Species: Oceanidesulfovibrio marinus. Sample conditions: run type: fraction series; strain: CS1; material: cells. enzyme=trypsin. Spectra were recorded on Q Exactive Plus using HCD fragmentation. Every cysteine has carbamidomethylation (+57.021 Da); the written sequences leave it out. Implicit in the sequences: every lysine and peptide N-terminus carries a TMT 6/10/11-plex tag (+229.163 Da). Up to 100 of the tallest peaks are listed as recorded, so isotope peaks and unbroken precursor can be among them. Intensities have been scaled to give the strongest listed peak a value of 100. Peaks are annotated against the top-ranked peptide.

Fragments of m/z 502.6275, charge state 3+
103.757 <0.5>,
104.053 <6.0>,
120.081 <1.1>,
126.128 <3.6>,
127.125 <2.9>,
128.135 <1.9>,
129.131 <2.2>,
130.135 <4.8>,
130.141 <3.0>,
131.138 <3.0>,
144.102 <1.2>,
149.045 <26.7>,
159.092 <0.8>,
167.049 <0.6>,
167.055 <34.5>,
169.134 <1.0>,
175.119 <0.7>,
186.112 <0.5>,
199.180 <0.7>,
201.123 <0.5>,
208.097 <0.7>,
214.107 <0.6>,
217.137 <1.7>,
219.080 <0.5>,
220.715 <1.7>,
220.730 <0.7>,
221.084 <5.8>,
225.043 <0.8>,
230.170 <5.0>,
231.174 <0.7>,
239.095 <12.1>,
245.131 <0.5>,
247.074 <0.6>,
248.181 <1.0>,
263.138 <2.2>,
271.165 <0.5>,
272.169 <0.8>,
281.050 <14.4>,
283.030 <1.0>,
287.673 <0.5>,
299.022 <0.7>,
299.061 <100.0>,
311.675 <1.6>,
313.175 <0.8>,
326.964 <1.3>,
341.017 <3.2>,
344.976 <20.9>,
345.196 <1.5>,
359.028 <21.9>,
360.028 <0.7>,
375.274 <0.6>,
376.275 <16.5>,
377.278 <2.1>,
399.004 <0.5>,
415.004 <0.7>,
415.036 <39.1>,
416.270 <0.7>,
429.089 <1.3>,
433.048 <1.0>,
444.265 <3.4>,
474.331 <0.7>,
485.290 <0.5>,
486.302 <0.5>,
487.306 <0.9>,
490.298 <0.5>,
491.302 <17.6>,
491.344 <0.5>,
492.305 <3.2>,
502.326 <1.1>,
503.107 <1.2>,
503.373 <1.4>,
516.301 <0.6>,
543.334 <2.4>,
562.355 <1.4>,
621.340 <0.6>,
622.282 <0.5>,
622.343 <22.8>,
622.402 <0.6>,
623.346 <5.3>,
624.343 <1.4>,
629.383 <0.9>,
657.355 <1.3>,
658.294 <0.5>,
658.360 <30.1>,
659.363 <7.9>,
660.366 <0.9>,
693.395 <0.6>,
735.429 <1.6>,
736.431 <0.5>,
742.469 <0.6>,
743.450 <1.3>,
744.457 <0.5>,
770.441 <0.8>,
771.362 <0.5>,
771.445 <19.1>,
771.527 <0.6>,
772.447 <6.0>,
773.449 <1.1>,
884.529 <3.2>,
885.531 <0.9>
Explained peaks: 104.053 Imm-M, 126.128 reporter, 127.125 reporter, 128.135 reporter, 129.131 reporter, 130.135 reporter, 130.141 reporter, 131.138 reporter, 230.170 whole tag, 231.174 whole tag 13C, 311.675 y3 2+, 345.196 b1, 376.275 y1, 377.278 y1 13C, 416.270 a2, 444.265 b2, 491.302 y2, 492.305 y2 13C, 543.334 b3, 622.343 y3, 623.346 y3 13C, 658.360 b4, 659.363 b4 13C, 660.366 b4 13C2, 735.429 y4, 736.431 y4 13C, 743.450 a5, 744.457 a5 13C, 771.445 b5, 772.447 b5 13C, 773.449 b5 13C2, 884.529 b6, 885.531 b6 13C
Ranking:
1. DVVDLIMDK - 0.99
Modified residues: only the fixed ones
Chemical formula: C61[13C]8H118N12[15N]2O20S
Calculated monoisotopic mass: 1504.8577 Da
Error: +2.0 ppm
Intensity explained: 36%
Protein match: Pre-heme d1 synthase (ahbC, A0A6P1ZKS9)
Location: 235-243
Protein's organism: Oceanidesulfovibrio marinus
Observed mass: 1504.861 Da
Order taken from the database: none